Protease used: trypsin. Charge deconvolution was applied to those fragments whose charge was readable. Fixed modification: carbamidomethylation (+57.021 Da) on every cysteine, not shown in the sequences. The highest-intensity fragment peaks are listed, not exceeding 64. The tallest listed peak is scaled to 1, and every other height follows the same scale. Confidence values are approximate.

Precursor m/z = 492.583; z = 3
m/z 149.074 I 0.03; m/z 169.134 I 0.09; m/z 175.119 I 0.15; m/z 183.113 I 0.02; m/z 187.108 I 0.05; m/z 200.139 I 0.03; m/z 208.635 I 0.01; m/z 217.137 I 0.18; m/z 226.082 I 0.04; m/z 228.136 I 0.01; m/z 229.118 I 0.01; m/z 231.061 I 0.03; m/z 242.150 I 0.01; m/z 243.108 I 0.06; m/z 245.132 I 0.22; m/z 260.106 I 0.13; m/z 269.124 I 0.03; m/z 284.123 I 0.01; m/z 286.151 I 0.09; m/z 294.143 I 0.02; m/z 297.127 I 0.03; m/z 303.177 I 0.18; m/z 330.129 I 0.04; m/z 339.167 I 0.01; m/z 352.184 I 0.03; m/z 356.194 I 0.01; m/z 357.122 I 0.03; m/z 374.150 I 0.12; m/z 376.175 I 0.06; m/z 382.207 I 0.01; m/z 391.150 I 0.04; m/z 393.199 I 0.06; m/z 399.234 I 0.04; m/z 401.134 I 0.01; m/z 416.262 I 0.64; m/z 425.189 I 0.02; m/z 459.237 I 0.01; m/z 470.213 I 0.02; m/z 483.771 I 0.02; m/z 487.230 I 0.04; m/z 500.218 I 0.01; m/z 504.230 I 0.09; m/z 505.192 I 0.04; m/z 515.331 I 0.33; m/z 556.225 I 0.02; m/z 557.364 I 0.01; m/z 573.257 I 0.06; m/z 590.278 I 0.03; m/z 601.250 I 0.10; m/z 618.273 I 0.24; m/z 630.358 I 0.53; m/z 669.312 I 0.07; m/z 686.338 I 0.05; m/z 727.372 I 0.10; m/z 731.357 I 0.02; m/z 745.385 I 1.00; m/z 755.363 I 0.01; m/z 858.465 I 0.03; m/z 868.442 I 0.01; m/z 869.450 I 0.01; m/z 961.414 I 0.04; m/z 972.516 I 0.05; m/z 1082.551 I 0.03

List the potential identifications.
IMMQNIDDVLQR
Reliability: firm, 99%
Other contenders: none in contention

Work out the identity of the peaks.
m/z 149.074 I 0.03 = ?; m/z 169.134 I 0.09 = ?; m/z 175.119 I 0.15 = y1; m/z 183.113 I 0.02 = ?; m/z 187.108 I 0.05 = ?; m/z 200.139 I 0.03 = int(NI-CO); m/z 208.635 I 0.01 = y3²⁺; m/z 217.137 I 0.18 = a2; m/z 226.082 I 0.04 = ?; m/z 228.136 I 0.01 = int(NI); m/z 229.118 I 0.01 = int(ID); m/z 231.061 I 0.03 = int(DD); m/z 242.150 I 0.01 = int(LQ); m/z 243.108 I 0.06 = int(QN); m/z 245.132 I 0.22 = b2; m/z 260.106 I 0.13 = int(MQ); m/z 269.124 I 0.03 = ?; m/z 284.123 I 0.01 = ?; m/z 286.151 I 0.09 = y2-NH3; m/z 294.143 I 0.02 = ?; m/z 297.127 I 0.03 = ?; m/z 303.177 I 0.18 = y2; m/z 330.129 I 0.04 = int(DDV); m/z 339.167 I 0.01 = ?; m/z 352.184 I 0.03 = ?; m/z 356.194 I 0.01 = int(QNI); m/z 357.122 I 0.03 = ?; m/z 374.150 I 0.12 = int(MQN); m/z 376.175 I 0.06 = b3; m/z 382.207 I 0.01 = ?; m/z 391.150 I 0.04 = int(MMQ); m/z 393.199 I 0.06 = ?; m/z 399.234 I 0.04 = y3-NH3; m/z 401.134 I 0.01 = ?; m/z 416.262 I 0.64 = y3; m/z 425.189 I 0.02 = ?; m/z 459.237 I 0.01 = ?; m/z 470.213 I 0.02 = ?; m/z 483.771 I 0.02 = ?; m/z 487.230 I 0.04 = ?; m/z 500.218 I 0.01 = ?; m/z 504.230 I 0.09 = b4; m/z 505.192 I 0.04 = int(MMQN); m/z 515.331 I 0.33 = y4; m/z 556.225 I 0.02 = ?; m/z 557.364 I 0.01 = ?; m/z 573.257 I 0.06 = ?; m/z 590.278 I 0.03 = a5; m/z 601.250 I 0.10 = b5-NH3; m/z 618.273 I 0.24 = b5; m/z 630.358 I 0.53 = y5; m/z 669.312 I 0.07 = ?; m/z 686.338 I 0.05 = ?; m/z 727.372 I 0.10 = y6-H2O; m/z 731.357 I 0.02 = b6; m/z 745.385 I 1.00 = y6; m/z 755.363 I 0.01 = ?; m/z 858.465 I 0.03 = y7; m/z 868.442 I 0.01 = ?; m/z 869.450 I 0.01 = ?; m/z 961.414 I 0.04 = b8; m/z 972.516 I 0.05 = y8; m/z 1082.551 I 0.03 = y9-H2O

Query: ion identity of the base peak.
The peak at m/z 745.385 is the ion y6, which here means the last 6 residues (DDVLQR), charge 1+.

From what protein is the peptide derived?
SFRICE_008326 (LOC118262887, A0A2H1V148, Spodoptera frugiperda), residues 152 to 163; the same sequence is also encoded elsewhere (other genes: 1).

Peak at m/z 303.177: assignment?
Assignment for m/z 303.177: y2, i.e. the last 2 residues (QR), charge 1+.

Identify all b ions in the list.
b2, b3, b4, b5, b6 and b8.